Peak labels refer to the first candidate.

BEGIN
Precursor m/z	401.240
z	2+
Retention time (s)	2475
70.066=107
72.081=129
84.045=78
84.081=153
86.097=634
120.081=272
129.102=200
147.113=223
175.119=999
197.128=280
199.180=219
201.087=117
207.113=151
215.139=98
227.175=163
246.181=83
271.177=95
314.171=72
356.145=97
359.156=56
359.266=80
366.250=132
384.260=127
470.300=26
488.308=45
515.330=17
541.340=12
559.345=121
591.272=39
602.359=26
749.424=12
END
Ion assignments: [(147.11, "y(1) +K"), (246.18, "y(2) +V"), (359.27, "y(3) +L"), (488.31, "y(4) +E"), (559.35, "y(5) +A"), (314.17, "b(3) +ELA"), (129.10, "y(1)-H2O"), (470.30, "y(4)-H2O"), (541.34, "y(5)-H2O"), (215.14, "a(2)"), (72.08, "Imm-V"), (84.05, "Imm-E-H2O"), (84.08, "Imm-K-NH3"), (86.10, "Imm-L/I")]
Best candidate: ELAELVK, 99%
Modifications: none
Molecular formula: C36H64N8O12
Calculated monoisotopic mass: 800.4644 Da
Share of listed intensity explained: 40%
Backbone bonds with an ion: 5 of 6
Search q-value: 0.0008
Order not fixed by the main ion series: E1-L2

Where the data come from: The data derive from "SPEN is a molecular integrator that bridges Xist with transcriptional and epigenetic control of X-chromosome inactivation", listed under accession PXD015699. The material is from Mus musculus. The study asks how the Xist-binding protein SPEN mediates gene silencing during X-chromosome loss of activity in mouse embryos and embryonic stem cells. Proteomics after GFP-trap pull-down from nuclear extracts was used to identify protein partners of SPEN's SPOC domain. Sample conditions: material: nuclear extract; extract: GFP-trap immunoprecipitate. Digested with trypsin. Mass spectrometer Q Exactive HF-X, fragmentation HCD.